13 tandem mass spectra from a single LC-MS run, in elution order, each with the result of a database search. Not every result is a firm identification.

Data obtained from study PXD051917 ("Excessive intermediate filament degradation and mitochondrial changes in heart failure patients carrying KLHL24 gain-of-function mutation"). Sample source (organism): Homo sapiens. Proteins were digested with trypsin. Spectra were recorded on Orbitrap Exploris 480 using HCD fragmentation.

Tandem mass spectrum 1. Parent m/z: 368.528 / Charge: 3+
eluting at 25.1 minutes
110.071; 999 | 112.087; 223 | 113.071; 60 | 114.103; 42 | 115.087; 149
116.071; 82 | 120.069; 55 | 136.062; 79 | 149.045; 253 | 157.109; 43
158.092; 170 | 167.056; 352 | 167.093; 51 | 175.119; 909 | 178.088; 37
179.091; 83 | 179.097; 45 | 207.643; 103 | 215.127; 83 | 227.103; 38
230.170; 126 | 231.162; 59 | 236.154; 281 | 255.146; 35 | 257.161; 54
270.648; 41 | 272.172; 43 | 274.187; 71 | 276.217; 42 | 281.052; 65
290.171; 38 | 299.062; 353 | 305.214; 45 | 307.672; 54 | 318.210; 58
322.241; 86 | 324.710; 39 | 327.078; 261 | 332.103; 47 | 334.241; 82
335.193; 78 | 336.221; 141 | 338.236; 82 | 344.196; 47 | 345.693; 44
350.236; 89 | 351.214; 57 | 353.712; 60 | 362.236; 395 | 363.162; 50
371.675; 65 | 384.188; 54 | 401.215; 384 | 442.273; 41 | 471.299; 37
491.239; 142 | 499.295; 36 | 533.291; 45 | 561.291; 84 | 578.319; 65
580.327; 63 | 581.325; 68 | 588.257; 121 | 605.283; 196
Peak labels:
| m/z | ion |
|---|---|
| 175.119 | y1 |
| 274.187 | y2 |
| 491.239 | y4 |
| 605.283 | y5 |
| 371.675 | y6++ |
| 362.236 | b1 |
| 499.295 | b2 |
| 157.109 | y1-H2O |
| 158.092 | y1-NH3 |
| 257.161 | y2-NH3 |
| 588.257 | y5-NH3 |
| 363.162 | y6-NH3++ |
| 334.241 | a1 |
| 471.299 | a2 |
| 332.103 | NGC[Carbamidomethyl] internal |
| 110.071 | immonium H |
| 112.087 | immonium R-NH3 |
| 305.214 | whole tag |
Possible sequences:
1. [TMTpro]-GHNGC[Carbamidomethyl]VR	0.80
2. another sequence or form	0.20

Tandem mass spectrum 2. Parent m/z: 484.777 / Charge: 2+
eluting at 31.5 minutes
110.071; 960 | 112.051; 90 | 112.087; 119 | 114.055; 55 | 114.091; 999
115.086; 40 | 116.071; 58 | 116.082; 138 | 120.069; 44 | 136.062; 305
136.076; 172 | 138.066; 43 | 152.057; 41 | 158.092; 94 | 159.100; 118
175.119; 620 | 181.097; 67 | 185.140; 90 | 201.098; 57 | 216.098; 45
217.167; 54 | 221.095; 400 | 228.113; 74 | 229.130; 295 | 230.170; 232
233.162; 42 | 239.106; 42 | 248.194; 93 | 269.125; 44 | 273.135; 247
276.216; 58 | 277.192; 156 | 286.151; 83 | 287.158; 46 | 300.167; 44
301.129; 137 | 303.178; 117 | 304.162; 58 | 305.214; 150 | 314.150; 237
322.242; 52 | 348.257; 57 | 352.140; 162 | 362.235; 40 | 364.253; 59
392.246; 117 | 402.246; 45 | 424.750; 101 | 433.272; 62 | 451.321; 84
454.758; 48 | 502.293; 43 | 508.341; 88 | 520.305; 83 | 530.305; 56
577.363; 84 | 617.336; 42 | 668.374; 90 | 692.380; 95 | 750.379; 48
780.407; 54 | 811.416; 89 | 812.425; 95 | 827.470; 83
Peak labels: none made
Possible sequences: none found

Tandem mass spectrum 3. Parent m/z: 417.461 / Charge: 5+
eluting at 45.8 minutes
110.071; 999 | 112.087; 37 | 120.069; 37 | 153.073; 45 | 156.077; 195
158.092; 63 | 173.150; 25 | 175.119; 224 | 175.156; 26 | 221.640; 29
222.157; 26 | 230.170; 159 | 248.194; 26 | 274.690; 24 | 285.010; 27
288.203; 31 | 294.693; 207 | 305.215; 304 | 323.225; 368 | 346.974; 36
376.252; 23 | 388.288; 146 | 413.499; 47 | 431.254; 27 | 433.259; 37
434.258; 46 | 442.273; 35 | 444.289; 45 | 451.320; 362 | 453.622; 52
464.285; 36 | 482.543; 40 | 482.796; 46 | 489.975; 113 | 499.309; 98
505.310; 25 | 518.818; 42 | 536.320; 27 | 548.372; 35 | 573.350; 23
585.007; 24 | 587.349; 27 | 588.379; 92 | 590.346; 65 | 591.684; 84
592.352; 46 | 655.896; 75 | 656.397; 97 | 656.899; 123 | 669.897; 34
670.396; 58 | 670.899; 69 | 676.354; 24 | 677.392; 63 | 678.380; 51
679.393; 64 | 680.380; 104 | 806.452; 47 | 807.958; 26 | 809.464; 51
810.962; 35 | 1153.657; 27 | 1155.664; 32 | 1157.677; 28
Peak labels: none made
Possible sequences: unassigned

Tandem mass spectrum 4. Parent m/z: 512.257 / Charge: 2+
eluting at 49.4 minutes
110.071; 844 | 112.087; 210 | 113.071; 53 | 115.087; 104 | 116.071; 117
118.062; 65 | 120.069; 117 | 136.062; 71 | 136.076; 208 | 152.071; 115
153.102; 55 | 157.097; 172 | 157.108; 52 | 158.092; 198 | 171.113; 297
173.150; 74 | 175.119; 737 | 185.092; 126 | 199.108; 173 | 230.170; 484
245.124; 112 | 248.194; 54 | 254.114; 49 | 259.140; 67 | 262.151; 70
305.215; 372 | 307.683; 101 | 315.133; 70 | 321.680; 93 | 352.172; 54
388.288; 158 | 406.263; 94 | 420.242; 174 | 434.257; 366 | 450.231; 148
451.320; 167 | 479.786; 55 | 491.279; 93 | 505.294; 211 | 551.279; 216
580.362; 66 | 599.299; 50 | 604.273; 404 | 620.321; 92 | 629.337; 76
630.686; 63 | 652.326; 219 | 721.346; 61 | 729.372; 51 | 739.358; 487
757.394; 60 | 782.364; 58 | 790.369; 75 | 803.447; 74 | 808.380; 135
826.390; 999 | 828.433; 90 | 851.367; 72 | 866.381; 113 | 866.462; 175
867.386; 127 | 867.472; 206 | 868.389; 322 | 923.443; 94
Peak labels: none made
Possible sequences: no confident match

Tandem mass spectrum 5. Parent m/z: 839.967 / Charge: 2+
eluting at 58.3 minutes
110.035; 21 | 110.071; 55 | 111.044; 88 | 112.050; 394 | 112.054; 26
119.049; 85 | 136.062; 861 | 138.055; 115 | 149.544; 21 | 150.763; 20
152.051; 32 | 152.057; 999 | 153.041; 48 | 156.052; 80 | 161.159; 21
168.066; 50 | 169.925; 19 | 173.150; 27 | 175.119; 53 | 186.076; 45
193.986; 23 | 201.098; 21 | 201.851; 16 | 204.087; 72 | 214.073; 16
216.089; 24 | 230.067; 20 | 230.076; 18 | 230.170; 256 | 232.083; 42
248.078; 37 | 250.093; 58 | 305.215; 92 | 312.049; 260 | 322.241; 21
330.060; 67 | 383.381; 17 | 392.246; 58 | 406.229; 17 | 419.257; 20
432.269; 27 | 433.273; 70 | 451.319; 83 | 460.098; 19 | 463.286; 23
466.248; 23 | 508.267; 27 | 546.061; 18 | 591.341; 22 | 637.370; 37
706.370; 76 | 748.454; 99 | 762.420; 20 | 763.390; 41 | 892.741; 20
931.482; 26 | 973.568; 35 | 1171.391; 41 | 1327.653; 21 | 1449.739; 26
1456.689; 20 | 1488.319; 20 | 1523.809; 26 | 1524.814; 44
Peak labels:
| m/z | ion |
|---|---|
| 451.319 | y1 |
| 748.454 | y4 |
| 973.568 | y7 |
| 392.246 | b1 |
| 463.286 | b2 |
| 591.341 | b3 |
| 706.370 | b4 |
| 763.390 | b5 |
| 931.482 | b7 |
| 305.215 | whole tag |
Possible sequences:
1. [TMTpro]-SAQDGPAPAEK[TMTpro]	0.90
Calculated monoisotopic mass: 1677.9183 Da; Backbone bonds with an ion: 7 of 10; Source protein: Zinc phosphodiesterase ELAC protein 2 (ELAC2, Q9BQ52); Order taken from the database: P6-A7, P8-E10

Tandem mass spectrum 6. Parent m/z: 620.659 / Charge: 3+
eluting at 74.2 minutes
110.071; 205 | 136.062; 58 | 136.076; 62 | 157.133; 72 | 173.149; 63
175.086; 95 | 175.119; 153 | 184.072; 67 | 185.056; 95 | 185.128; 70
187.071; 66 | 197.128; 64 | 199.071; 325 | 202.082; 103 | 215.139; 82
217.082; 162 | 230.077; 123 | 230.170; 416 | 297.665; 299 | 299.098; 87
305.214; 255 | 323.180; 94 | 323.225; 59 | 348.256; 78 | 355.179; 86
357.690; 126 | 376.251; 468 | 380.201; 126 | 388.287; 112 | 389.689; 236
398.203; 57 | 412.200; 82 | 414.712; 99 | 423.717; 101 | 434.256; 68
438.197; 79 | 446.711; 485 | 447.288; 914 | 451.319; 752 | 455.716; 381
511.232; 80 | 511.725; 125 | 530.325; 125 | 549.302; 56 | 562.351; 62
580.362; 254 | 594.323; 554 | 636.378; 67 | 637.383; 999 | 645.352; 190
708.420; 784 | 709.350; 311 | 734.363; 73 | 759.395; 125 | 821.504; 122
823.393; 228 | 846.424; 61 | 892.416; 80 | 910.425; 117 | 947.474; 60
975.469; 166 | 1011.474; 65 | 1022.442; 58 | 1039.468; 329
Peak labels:
| m/z | ion |
|---|---|
| 451.319 | y1 |
| 580.362 | y2 |
| 637.383 | y3 |
| 708.420 | y4 |
| 821.504 | y5 |
| 376.251 | b1 |
| 447.288 | b2 |
| 594.323 | b3 |
| 709.350 | b4 |
| 823.393 | b5 |
| 910.425 | b6 |
| 1039.468 | b7 |
| 562.351 | y2-H2O |
| 530.325 | b3-CH4SO |
| 645.352 | b4-CH4SO |
| 759.395 | b5-CH4SO |
| 846.424 | b6-CH4SO |
| 892.416 | b6-H2O |
| 975.469 | b7-CH4SO |
| 1022.442 | b7-NH3 |
| 348.256 | a1 |
| 1011.474 | a7 |
| 157.133 | IA-CO internal |
| 184.072 | NS-H2O internal |
| 185.128 | IA internal |
| 187.071 | GE internal |
| 199.071 | SE-H2O internal |
| 202.082 | NS internal |
| 217.082 | SE internal |
| 230.077 | DN internal |
| 305.214 | whole tag |
Possible sequences:
1. [TMTpro]-AAM[Oxidation]DNSEIAGEK[TMTpro]	0.99
Calculated monoisotopic mass: 1858.9592 Da; Backbone bonds with an ion: 11 of 11; Source protein: MICOS complex subunit MIC60 (IMMT, Q16891); Order taken from the database: none

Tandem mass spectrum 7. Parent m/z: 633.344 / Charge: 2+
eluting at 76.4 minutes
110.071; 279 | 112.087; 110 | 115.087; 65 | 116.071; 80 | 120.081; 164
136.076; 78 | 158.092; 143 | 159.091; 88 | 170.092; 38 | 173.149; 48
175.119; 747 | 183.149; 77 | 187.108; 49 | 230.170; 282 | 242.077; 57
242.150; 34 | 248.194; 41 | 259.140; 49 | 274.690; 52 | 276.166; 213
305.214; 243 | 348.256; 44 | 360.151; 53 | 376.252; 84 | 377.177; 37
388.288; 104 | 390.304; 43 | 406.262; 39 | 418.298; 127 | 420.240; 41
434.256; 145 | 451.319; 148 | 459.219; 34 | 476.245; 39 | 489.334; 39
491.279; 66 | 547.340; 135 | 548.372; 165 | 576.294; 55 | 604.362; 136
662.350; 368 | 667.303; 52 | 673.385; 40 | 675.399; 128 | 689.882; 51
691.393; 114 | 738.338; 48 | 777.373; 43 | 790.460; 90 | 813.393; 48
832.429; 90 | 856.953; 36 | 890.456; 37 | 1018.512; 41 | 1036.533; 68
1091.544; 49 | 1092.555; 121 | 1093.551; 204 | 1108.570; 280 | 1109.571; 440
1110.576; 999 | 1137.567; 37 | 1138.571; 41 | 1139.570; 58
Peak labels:
| m/z | ion |
|---|---|
| 175.119 | y1 |
| 276.166 | y2 |
| 832.429 | y6 |
| 434.256 | b1 |
| 547.340 | b2 |
| 675.399 | b3 |
| 158.092 | y1-NH3 |
| 259.140 | y2-NH3 |
| 406.262 | a1 |
| 112.087 | immonium R-NH3 |
| 159.091 | immonium W |
| 305.214 | whole tag |
Possible sequences:
1. [TMTpro]-EIQWETR	0.50
2. another sequence or form	0.50

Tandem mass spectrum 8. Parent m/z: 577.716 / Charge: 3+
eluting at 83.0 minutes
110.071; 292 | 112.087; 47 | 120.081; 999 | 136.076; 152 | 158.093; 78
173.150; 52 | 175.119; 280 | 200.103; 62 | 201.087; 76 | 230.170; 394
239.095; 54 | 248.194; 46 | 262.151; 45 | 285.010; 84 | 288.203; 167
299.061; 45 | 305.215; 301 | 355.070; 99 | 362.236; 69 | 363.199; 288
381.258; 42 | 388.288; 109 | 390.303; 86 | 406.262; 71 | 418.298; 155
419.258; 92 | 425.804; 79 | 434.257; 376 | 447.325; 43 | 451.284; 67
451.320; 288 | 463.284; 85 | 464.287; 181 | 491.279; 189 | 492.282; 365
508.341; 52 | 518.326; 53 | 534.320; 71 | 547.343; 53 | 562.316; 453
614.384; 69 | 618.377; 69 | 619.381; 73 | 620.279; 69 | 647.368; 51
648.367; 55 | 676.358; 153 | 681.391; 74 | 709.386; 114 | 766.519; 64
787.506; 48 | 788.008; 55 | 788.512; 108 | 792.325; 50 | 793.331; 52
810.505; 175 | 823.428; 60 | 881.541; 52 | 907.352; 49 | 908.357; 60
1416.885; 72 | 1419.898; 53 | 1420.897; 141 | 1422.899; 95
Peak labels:
| m/z | ion |
|---|---|
| 451.320 | y1 |
| 614.384 | y2 |
| 810.505 | y4 |
| 881.541 | y5 |
| 418.298 | b1 |
| 425.804 | b2++ |
| 390.303 | a1 |
| 136.076 | immonium Y |
| 305.215 | whole tag |
Possible sequences:
1. [TMTpro]-IK[TMTpro]APVYK[TMTpro]	0.70
2. another sequence or form	0.30

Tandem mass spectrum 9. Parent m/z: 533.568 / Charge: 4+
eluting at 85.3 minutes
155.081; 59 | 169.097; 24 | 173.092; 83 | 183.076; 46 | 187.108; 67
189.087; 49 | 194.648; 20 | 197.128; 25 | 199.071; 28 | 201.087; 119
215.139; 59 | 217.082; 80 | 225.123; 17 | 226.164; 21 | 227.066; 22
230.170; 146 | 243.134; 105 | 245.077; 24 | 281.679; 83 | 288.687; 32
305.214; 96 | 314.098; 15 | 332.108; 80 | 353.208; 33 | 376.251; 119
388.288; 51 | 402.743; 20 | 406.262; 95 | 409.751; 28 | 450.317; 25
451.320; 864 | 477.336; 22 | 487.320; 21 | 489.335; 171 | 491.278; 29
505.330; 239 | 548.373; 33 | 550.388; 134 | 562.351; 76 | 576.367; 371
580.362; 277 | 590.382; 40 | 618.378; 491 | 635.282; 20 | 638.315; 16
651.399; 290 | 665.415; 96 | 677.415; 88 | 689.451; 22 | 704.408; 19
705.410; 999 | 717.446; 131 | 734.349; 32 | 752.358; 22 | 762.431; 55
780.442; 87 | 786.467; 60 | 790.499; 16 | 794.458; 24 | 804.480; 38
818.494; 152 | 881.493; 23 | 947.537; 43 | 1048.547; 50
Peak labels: none made
Possible sequences: unassigned
Seems to contain ions of: [TMTpro]-TVAELEAEK[TMTpro], 3+, precursor 533.31. Ions: y1 451.320, b2 505.330, b3 576.367, y2 580.362, y3 651.399, b4 705.410, y4 780.442, b5 818.494, b6 947.537

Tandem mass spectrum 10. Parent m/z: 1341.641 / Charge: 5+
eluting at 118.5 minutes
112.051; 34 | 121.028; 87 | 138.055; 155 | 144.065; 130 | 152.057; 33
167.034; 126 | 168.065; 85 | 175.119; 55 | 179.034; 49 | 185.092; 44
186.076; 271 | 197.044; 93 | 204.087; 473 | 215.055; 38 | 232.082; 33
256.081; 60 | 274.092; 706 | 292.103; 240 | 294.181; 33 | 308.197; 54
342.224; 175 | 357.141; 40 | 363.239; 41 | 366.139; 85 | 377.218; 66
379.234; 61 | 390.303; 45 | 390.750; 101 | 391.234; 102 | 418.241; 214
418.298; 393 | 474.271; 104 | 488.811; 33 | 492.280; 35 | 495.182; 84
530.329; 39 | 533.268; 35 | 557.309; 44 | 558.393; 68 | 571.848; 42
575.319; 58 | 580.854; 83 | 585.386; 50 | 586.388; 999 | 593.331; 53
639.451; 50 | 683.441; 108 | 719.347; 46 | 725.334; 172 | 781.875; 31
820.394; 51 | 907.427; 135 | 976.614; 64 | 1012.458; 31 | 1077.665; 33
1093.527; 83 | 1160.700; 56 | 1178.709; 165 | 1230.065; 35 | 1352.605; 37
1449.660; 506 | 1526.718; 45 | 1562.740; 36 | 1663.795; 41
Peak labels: none made
Possible sequences: unassigned

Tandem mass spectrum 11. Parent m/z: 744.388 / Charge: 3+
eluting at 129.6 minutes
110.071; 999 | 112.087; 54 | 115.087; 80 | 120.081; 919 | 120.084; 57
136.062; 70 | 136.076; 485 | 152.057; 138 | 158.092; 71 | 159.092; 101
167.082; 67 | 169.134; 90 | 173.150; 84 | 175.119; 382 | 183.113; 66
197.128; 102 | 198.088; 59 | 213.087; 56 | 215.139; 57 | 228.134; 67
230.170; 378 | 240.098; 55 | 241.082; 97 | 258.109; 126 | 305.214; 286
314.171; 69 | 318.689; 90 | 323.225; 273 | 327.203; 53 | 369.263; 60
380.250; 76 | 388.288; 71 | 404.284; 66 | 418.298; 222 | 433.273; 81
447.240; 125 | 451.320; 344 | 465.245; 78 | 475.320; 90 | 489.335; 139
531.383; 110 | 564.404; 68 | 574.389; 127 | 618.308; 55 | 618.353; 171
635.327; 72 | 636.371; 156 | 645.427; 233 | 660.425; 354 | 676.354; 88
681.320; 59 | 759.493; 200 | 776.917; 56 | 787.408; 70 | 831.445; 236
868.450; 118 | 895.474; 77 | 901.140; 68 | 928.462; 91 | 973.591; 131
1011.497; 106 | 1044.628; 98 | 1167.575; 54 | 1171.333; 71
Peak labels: none made
Possible sequences: none found

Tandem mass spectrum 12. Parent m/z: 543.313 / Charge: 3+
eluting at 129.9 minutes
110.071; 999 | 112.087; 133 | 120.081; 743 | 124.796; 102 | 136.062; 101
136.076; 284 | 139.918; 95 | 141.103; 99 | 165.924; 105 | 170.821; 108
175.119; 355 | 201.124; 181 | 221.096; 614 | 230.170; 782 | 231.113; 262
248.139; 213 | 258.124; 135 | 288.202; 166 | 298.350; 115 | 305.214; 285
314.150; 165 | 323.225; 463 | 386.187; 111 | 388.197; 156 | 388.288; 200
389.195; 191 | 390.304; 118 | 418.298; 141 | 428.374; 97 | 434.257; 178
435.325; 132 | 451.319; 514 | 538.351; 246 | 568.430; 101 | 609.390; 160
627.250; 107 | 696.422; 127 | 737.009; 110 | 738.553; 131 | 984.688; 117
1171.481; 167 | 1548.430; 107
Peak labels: none made
Possible sequences: no confident match

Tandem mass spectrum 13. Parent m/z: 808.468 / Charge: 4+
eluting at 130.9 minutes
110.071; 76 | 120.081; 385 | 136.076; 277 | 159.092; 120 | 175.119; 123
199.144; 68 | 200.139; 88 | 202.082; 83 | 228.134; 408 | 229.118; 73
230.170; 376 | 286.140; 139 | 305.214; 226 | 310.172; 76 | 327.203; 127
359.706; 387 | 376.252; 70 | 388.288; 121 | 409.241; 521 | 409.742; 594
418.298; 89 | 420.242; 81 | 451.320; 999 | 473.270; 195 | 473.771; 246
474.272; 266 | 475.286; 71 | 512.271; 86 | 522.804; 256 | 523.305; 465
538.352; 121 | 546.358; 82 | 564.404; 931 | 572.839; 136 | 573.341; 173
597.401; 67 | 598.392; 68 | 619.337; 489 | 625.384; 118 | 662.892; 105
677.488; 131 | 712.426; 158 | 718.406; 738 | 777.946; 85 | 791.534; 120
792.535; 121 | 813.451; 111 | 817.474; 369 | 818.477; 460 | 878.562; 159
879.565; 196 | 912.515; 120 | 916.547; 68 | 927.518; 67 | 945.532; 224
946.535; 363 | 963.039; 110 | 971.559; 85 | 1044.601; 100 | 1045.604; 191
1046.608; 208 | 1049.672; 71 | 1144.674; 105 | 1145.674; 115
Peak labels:
| m/z | ion |
|---|---|
| 451.320 | y1 |
| 538.352 | y2 |
| 625.384 | y3 |
| 662.892 | b6++ |
| 712.426 | b7++ |
| 777.946 | b8++ |
| 927.518 | b11++ |
| 963.039 | b12++ |
| 945.532 | y16-NH3++ |
| 120.081 | immonium F |
| 305.214 | whole tag |
Possible sequences:
1. [TMTpro]-VFPDK[TMTpro]EVMLDAALALAAEISSK[TMTpro]	0.90
Calculated monoisotopic mass: 3229.8454 Da; Backbone bonds with an ion: 8 of 21; Source protein: Delta(3,5)-Delta(2,4)-dienoyl-CoA isomerase, mitochondrial (ECH1, Q13011); Order taken from the database: V1-E6, L9-A11, L13-I19